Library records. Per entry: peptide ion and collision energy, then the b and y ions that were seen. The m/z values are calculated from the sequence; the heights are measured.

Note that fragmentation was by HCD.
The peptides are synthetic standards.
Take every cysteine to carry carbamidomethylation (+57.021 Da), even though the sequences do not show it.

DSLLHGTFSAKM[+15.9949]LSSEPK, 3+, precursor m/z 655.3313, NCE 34
```text
147.113,32.0 "y1"
187.108,13.0 "y3(2+)"
203.066,11.0 "b2"
244.166,100.0 "y2"
316.150,16.0 "b3"
373.208,2.0 "y3"
429.234,4.0 "b4"
460.240,7.0 "y4"
468.247,4.0 "y8(2+)"
547.272,16.0 "y5"
566.293,10.0 "b5"
620.816,5.0 "y11(2+)"
623.315,6.0 "b6"
660.356,14.0 "y6"
671.340,2.0 "y12(2+)"
699.850,9.0 "y13(2+)"
724.362,7.0 "b7"
768.380,14.0 "y14(2+)"
807.392,14.0 "y7"
824.922,6.0 "y15(2+)"
935.487,3.0 "y8"
958.463,6.0 "b9"
1029.500,9.0 "b10"
1157.595,5.0 "b11"
```

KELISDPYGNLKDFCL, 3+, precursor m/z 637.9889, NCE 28
```text
132.102,57.0 "y1"
258.145,6.0 "b2"
292.133,22.0 "y2"
371.229,13.0 "b3"
392.216,26.0 "b7(2+)"
398.207,4.0 "y6(2+)"
484.313,19.0 "b4"
502.258,6.0 "b9(2+)"
571.345,11.0 "b5"
613.797,16.0 "y10(2+)"
615.822,5.0 "b11(2+)"
682.323,25.0 "y5"
686.372,100.0 "b6"
737.383,23.0 "b13(2+)"
783.425,32.0 "b7"
795.407,13.0 "y6"
810.917,42.0 "b14(2+)"
890.932,46.0 "b15(2+)"
909.450,10.0 "y7"
946.488,17.0 "b8"
966.471,43.0 "y8"
1003.509,12.0 "b9"
1117.552,9.0 "b10"
1129.535,7.0 "y9"
```

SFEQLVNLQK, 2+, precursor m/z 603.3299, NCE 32
```text
147.113,24.0 "y1"
235.108,100.0 "b2"
275.171,30.0 "y2"
357.729,2.0 "y6(2+)"
364.150,27.0 "b3"
388.255,30.0 "y3"
421.758,1.0 "y7(2+)"
486.280,3.0 "y8(2+)"
492.209,16.0 "b4"
502.298,93.0 "y4"
601.367,88.0 "y5"
605.293,12.0 "b5"
704.361,2.0 "b6"
714.451,75.0 "y6"
842.509,40.0 "y7"
931.488,2.0 "b8"
971.552,62.0 "y8"
```

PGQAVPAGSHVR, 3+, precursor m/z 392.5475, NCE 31
```text
155.081,10.0 "b2"
175.119,25.0 "y1"
206.127,8.0 "y3(2+)"
249.643,4.0 "y4(2+)"
274.187,9.0 "y2"
278.154,6.0 "y5(2+)"
283.140,55.0 "b3"
313.672,6.0 "y6(2+)"
354.177,82.0 "b4"
362.198,74.0 "y7(2+)"
411.246,11.0 "y3"
411.733,4.0 "y8(2+)"
453.246,40.0 "b5"
498.278,11.0 "y4"
555.300,65.0 "y5"
621.336,1.0 "b7"
626.337,59.0 "y6"
723.390,100.0 "y7"
822.458,3.0 "y8"
893.495,5.0 "y9"
```

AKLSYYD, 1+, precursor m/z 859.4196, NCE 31
```text
200.139,96.0 "b2"
297.108,100.0 "y2"
313.223,72.0 "b3"
400.255,67.0 "b4"
460.171,19.0 "y3"
547.203,11.0 "y4"
563.319,82.0 "b5"
660.288,15.0 "y5"
726.382,43.0 "b6"
788.383,14.0 "y6"
```